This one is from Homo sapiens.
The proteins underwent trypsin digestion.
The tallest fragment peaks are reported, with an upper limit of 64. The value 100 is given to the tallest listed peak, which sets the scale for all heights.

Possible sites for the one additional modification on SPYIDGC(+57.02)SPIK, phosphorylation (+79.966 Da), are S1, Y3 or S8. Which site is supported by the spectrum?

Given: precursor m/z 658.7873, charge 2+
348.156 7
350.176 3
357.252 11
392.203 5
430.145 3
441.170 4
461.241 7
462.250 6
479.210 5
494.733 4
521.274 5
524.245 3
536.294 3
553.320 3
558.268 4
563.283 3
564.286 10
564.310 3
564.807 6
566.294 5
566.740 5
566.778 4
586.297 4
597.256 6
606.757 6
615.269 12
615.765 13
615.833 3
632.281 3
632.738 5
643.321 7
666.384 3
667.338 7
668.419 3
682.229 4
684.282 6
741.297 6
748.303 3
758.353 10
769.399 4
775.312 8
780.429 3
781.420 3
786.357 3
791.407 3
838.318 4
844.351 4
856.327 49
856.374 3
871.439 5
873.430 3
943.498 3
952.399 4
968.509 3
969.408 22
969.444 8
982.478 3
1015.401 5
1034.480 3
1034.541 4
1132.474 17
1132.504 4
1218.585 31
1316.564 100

Site: S8. Peptide: SPYIDGC(+57.02)S(+79.97)PIK. Take b3 at 348.156, y7 at 856.327 and y8 at 969.408: this evidence fits S8 and not Y3. The assignment to S8 agrees with y7 at 856.327, y8 at 969.408 and y9 at 1132.474, while the assignment to S1 does not.

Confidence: confident
Fragment ions: b3 = 348.156, y3 = 357.252, b4 = 461.241, y4 = 524.245, y9(2+) = 566.740, y5-H3PO4 = 586.297, y10-NH3(2+) = 606.757, y10(2+) = 615.269, y10(2+) iso1 = 615.765, y6-H3PO4 = 643.321, y5 = 684.282, y6 = 741.297, y7-H3PO4 = 758.353, b7-H2O = 775.312, y7-H2O = 838.318, y7 = 856.327, y8-H3PO4 = 871.439, y8-NH3 = 952.399, y8 = 969.408, y9-H3PO4 = 1034.480, y9 = 1132.474, prec = 1316.564